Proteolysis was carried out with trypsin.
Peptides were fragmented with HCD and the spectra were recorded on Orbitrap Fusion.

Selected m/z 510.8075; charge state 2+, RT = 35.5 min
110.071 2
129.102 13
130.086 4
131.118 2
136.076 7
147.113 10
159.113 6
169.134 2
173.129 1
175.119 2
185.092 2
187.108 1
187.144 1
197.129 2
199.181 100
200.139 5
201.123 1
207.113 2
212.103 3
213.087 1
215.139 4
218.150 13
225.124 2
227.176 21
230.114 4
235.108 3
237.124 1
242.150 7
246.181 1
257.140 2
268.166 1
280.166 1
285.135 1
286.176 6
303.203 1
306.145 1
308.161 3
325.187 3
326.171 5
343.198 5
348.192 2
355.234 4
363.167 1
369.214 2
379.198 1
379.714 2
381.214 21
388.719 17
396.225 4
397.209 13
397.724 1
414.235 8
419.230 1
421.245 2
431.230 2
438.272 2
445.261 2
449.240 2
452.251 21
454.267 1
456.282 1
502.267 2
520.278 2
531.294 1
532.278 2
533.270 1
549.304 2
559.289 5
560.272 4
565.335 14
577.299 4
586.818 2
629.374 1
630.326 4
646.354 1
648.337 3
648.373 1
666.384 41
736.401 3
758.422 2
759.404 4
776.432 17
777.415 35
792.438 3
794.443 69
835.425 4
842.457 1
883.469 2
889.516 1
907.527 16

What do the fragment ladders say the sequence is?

Precursor m/z 510.8075, charge 2+, neutral mass 1019.600 Da.

y ladder (C-terminus first), start = water + proton (19.018):
y1 147.113: +128.095 = K
y2 218.150: +71.037 = A
y3 381.214: +163.064 = Y
y4 452.251: +71.037 = A
y5 565.335: +113.084 = L/I
y6 666.384: +101.049 = T
y7 794.443: +128.059 = Q
y8 907.527: +113.084 = L/I
MH+ - last y ion: 113.08 = L/I

b-ion ladder, read starting at the N-terminus, from a single proton (1.007):
b2 227.176: +226.169 = a mass that would fit L/I + L/I
b3 355.234: +128.058 = Q
b4 456.282: +101.048 = T

Peptide matched to the spectrum: IIQTLAYAK, computed mass 1019.602 Da. The ladders do not distinguish L from I.

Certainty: almost certain
Fragment matches: 129.102: y1-H2O | 130.086: y1-NH3 | 136.076: imm Y | 147.113: y1 | 187.144: TL-CO internal | 197.129: TL-H2O internal | 199.181: a2 | 200.139: y2-H2O | 201.123: y2-NH3 | 207.113: AY-CO internal | 212.103: QT-H2O internal | 215.139: TL internal | 218.150: y2 | 227.176: b2 | 230.114: QT internal | 235.108: AY internal | 242.150: IQ internal | 268.166: TLA-H2O internal | 286.176: TLA internal | 306.145: AYA internal | 325.187: IQT-H2O internal | 343.198: IQT internal | 348.192: LAY internal | 355.234: b3 | 381.214: y3 | 388.719: y7-H2O++ | 397.724: y7++ | 414.235: QTLA internal | 419.230: LAYA internal | 438.272: b4-H2O | 445.261: y8-H2O++ | 449.240: TLAY internal | 452.251: y4 | 454.267: y8++ | 456.282: b4 | 565.335: y5 | 648.373: y6-H2O | 666.384: y6 | 776.432: y7-H2O | 777.415: y7-NH3 | 794.443: y7 | 889.516: y8-H2O | 907.527: y8